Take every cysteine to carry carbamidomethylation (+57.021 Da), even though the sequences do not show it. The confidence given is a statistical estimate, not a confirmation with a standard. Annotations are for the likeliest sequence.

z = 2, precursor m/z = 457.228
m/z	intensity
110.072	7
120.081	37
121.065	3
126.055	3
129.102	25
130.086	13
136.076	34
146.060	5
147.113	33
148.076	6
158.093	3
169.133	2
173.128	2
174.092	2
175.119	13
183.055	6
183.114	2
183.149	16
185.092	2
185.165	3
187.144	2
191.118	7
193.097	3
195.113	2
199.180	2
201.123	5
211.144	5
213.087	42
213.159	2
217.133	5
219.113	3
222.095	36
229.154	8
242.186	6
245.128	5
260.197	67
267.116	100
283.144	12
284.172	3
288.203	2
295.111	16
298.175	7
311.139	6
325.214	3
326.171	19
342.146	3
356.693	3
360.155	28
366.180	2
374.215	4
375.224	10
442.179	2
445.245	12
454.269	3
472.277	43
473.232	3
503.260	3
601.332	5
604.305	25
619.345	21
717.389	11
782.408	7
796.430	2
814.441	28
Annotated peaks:
147.113 → y1+ +K
260.197 → y2+ +I
375.224 → y3+ +D
472.277 → y4+ +P
619.345 → y5+ +F
782.408 → y6+ +Y
295.111 → b2+ +MY
442.179 → b3+ +F
129.102 → y1-H2O+
130.086 → y1-NH3+
242.186 → y2-H2O+
454.269 → y4-H2O+
601.332 → y5-H2O+
267.116 → a2+
185.092 → internal-PD-CO
213.087 → internal-PD
217.133 → internal-FP-CO
245.128 → internal-FP
283.144 → internal-YF-CO
311.139 → internal-YF
326.171 → internal-PDI
360.155 → internal-FPD
120.081 → imm. F
136.076 → imm. Y
Peptide: MYFPDIK 99%
Explained intensity: 67%

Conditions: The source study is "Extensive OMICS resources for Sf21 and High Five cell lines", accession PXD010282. Species in the dataset: Spodoptera frugiperda and Trichoplusia ni. Digestion was done with trypsin. Peaks come from MaxQuant's processed lists, in which most multiply charged fragments are given as 1+.